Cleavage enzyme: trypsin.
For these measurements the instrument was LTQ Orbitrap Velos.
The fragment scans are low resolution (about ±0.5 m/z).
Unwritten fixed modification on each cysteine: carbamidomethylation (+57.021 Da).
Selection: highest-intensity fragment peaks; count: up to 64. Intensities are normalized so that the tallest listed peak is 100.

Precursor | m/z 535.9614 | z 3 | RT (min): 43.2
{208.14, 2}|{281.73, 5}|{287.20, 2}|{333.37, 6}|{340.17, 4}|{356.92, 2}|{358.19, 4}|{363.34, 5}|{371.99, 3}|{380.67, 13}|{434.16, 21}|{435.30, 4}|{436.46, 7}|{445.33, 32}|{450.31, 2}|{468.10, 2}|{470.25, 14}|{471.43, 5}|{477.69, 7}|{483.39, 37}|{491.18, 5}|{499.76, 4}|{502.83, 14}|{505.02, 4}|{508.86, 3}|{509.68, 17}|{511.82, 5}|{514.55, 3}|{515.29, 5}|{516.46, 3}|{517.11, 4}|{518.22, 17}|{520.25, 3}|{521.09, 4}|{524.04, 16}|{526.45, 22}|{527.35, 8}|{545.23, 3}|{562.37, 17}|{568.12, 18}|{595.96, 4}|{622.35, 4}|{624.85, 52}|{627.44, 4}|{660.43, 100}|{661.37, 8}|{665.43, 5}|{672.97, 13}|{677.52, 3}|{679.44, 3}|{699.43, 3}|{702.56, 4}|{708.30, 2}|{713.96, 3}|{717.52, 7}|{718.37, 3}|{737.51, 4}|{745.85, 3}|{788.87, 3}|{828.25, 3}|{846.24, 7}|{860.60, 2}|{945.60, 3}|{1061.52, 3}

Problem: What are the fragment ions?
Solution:
660.43 → y12^2
624.85 → y11^2
483.39 → y13^3
445.33 → y8^2
434.16 → y4
568.12 → y10^2
562.37 → y5
502.83 → y9^2
672.97 → b13^2
380.67 → y7^2
846.24 → b8
717.52 → b7
340.17 → b4-H2O
358.19 → b4
435.30 → y4 M+1
622.35 → b12^2
945.60 → b9
718.37 → b7 M+1
287.20 → b3

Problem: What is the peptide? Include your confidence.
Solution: GTKALMDEVVKATSR
P(correct): 99%

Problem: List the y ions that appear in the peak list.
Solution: y4, y5, y7, y8, y9, y10, y11, y12 and y13.